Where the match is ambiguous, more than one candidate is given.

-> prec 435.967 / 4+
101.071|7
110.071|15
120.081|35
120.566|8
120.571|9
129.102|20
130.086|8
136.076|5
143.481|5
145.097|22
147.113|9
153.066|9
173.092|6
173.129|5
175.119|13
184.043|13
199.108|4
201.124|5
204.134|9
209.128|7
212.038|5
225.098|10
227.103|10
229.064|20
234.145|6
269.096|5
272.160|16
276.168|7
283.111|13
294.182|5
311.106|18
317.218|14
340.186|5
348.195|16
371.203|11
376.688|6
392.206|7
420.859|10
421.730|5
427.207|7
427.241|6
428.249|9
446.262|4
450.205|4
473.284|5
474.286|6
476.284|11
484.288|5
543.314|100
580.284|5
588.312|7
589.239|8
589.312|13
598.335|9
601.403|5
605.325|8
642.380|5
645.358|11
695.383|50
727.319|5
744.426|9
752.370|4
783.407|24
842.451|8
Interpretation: TASHINQM[+15.9949]FPNIHSK [almost certain]
Intensity explained: 34%
Cleavages seen: 9 of 14
Protein: Condensin complex subunit dpy-26 (dpy-26, G5EGE9)
Residues: 962-976
Termini: one end was not made by the enzyme
Order not shown by the fragments: T1-A2, S3-Q7
Fragment annotation: 101.071 imm. Q | 110.071 imm. H | 120.081 imm. F | 129.102 y1-H2O | 130.086 y1-NH3 | 145.097 a2 | 147.113 y1 | 173.092 b2 | 234.145 y2 | 348.195 y6²⁺ | 371.203 y3 | 376.688 b7²⁺ | 421.730 y7²⁺ | 450.205 b8²⁺ | 484.288 y4 | 598.335 y5 | 695.383 y6 | 752.370 b7 | 842.451 y7

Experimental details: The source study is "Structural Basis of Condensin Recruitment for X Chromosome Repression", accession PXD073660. This one is from Caenorhabditis elegans. Experimental condition: treatment: BS3 cross-linking; dose: 0.5 mM BS3; extract: in-gel trypsin digest of cross-linked bands. Digestion of the proteins employed trypsin. Instrument for these spectra: Orbitrap Ascend.